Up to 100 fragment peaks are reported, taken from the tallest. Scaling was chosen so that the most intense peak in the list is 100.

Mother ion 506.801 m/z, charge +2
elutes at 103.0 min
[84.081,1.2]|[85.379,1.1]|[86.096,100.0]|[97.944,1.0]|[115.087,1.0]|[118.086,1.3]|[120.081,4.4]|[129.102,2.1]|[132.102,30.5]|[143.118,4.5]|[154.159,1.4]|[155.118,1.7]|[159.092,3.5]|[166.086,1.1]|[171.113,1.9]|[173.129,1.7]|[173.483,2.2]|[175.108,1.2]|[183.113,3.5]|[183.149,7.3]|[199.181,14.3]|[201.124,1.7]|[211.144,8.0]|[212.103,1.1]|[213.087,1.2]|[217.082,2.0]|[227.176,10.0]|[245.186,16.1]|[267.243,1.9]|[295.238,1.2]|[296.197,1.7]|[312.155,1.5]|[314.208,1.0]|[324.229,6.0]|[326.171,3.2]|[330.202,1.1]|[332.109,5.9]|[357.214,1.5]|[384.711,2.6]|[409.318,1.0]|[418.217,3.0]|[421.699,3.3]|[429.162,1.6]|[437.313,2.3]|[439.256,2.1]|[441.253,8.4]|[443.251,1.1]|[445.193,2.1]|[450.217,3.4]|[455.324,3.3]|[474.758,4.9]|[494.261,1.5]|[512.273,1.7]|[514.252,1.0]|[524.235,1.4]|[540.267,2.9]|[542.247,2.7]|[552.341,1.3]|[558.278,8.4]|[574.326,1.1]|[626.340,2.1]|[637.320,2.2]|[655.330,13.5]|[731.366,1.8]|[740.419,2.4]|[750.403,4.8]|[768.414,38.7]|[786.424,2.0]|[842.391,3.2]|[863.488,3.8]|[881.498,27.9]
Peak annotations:
ion	m/z
imm L/I	86.096
y1	132.102
internal LS-CO	173.129
internal LS-H2O	183.113
internal PL-CO	183.149
a2	199.181
internal LS	201.124
internal PL	211.144
internal DP	213.087
internal SE	217.082
b2	227.176
y2	245.186
b3-H2O	296.197
b3	314.208
internal PLL	324.229
internal DPL	326.171
internal SED	332.109
internal SEDP	429.162
y4-H2O	437.313
internal DPLL	439.256
b4	443.251
internal LSED	445.193
y4	455.324
b5-H2O	540.267
y5-H2O	552.341
b5	558.278
b6-H2O	637.320
b6	655.330
a7	740.419
b7-H2O	750.403
b7	768.414
y7	786.424
b8-H2O	863.488
b8	881.498
Suggested sequence: LLSEDPLLL (99%)
Mods: none
Explained intensity: 81%
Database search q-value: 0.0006
Protein: Cyclin-G-associated kinase (GAK, O14976)
Organism: Homo sapiens

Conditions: Sample organism: Homo sapiens. Conditions of this sample: run type: fraction series; strain: SK-N-MC expressing HLA-A*02:01; material: cells; health: Ewing sarcoma; treatment: interferon gamma; dose: 100 IU/mL; time: 24 h; extract: HLA class I peptides (bb7.2 immunoprecipitation); fraction: 4. Data were acquired on peptides that had not been treated with a protease. Instrument: Orbitrap Fusion (fragmentation by HCD).